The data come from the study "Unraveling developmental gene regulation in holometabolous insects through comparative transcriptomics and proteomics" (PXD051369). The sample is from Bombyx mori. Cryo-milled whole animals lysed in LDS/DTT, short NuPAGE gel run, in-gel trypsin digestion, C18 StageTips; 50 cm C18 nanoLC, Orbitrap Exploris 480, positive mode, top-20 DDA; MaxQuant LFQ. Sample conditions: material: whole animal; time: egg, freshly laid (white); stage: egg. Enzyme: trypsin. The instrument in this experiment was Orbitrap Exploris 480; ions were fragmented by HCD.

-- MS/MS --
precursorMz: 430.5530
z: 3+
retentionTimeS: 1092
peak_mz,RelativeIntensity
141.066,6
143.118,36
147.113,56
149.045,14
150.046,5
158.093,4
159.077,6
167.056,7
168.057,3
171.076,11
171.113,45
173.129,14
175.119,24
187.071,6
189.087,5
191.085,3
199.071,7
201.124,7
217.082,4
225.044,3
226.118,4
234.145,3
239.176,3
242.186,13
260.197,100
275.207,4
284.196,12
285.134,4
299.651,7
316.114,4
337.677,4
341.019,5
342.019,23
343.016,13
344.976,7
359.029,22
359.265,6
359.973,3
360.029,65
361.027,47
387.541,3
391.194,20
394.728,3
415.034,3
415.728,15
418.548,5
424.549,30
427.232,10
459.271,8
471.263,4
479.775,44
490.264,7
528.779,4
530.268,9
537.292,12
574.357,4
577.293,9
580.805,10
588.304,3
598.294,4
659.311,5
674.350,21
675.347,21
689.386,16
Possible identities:
1. ESDKRPSVSER (prob. 99%)
Modifications: none
Precursor error: +0.0 ppm
Explained intensity: 27%
Bond coverage: 9 of 10
Species: Bombyx mori
Stretches of unproven order: S9-E10
Identified fragments: 158.093: y1-NH3, 175.119: y1, 189.087: a2, 199.071: b2-H2O, 217.082: b2, 299.651: b5-H2O^2, 337.677: y6^2, 387.541: y10^3, 391.194: y3, 415.728: y7^2, 424.549: prec-H2O^3, 471.263: y8-NH3^2, 479.775: y8^2, 490.264: y4, 528.779: y9-NH3^2, 537.292: y9^2, 577.293: y5, 580.805: y10^2, 598.294: b5-H2O, 674.350: y6